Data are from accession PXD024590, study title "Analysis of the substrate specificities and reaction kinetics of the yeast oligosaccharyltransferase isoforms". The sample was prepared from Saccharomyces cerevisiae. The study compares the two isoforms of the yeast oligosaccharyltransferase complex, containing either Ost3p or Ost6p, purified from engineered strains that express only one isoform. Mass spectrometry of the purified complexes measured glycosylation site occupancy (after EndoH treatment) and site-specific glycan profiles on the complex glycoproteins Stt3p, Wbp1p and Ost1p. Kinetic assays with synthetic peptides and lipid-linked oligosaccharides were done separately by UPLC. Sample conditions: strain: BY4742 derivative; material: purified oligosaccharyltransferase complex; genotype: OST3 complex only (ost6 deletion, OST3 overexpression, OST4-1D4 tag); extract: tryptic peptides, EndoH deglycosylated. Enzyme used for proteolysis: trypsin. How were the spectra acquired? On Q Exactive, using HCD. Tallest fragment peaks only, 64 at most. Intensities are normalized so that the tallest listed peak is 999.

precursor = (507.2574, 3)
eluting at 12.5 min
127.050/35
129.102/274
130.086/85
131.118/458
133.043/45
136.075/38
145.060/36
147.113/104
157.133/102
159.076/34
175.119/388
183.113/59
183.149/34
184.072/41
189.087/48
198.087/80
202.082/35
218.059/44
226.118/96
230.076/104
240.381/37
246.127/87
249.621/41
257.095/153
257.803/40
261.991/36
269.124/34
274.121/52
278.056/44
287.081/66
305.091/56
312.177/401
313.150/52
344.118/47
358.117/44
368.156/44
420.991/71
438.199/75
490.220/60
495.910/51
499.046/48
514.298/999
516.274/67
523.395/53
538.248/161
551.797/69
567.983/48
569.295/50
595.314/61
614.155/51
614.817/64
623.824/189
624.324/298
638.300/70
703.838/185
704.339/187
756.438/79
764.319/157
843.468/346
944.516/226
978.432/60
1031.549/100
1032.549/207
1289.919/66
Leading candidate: LC[Carbamidomethyl]GSASTSNKPIER, firm
Modifications: carbamidomethylation on C2
Elemental formula: C61H106N20O23S
Calculated monoisotopic mass: 1518.7460 Da
Backbone bonds with an ion: 10 of 13
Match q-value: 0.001
Protein match: GTP-binding protein RHO3 (RHO3, Q00245)
Position in protein: 4-17
Species: Saccharomyces cerevisiae
Neutral mass: 1518.750 Da
Stretches of unproven order: N9-K10, P11-E13
Explained peaks:
127.050/35 (internal-GS-H2O)
129.102/274 (none)
130.086/85 (none)
131.118/458 (none)
133.043/45 (imm(C(cam)))
136.075/38 (none)
145.060/36 (internal-GS)
147.113/104 (none)
157.133/102 (none)
159.076/34 (internal-SA)
175.119/388 (y_1)
183.113/59 (none)
183.149/34 (none)
184.072/41 (internal-SN-H2O)
189.087/48 (internal-ST)
198.087/80 (none)
202.082/35 (internal-SN)
218.059/44 (internal-C[Carbamidomethyl]G)
226.118/96 (none)
230.076/104 (none)
240.381/37 (none)
246.127/87 (a_2)
249.621/41 (none)
257.095/153 (none)
257.803/40 (none)
261.991/36 (none)
269.124/34 (none)
274.121/52 (b_2)
278.056/44 (none)
287.081/66 (internal-C[Carbamidomethyl]GS-H2O)
305.091/56 (internal-C[Carbamidomethyl]GS)
312.177/401 (none)
313.150/52 (none)
344.118/47 (none)
358.117/44 (none)
368.156/44 (none)
420.991/71 (none)
438.199/75 (none)
490.220/60 (none)
495.910/51 (none)
499.046/48 (none)
514.298/999 (y_4)
516.274/67 (y_9(2+))
523.395/53 (none)
538.248/161 (none)
551.797/69 (y_10(2+))
567.983/48 (none)
569.295/50 (none)
595.314/61 (y_11(2+))
614.155/51 (none)
614.817/64 (y_12-H2O(2+))
623.824/189 (y_12(2+))
624.324/298 (none)
638.300/70 (none)
703.838/185 (y_13(2+))
704.339/187 (y_13(2+) M+1)
756.438/79 (y_6)
764.319/157 (b_8)
843.468/346 (y_7)
944.516/226 (y_8)
978.432/60 (none)
1031.549/100 (y_9)
1032.549/207 (none)
1289.919/66 (none)